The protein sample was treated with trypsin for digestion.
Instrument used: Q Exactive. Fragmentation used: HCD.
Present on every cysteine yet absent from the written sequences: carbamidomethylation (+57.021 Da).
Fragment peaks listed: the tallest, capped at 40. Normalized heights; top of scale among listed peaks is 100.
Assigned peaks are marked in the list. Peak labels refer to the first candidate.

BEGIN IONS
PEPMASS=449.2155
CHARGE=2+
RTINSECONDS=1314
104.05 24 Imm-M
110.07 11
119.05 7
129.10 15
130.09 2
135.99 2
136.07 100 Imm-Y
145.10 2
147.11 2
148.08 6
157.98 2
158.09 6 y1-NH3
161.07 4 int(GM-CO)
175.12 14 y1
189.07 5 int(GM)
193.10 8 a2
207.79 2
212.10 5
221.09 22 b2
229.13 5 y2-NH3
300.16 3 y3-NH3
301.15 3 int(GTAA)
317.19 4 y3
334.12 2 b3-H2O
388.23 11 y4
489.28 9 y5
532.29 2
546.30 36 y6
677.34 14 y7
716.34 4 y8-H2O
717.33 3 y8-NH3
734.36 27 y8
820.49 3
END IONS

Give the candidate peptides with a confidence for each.
YGMGTAAAR
Probability correct: 0.99

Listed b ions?
b2.

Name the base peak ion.
The peak at m/z 136.07 comes from Imm-Y, that is, the immonium ion of tyrosine.

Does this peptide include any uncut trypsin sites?
Zero missed sites.

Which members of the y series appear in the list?
y1, y3, y4, y5, y6, y7 and y8.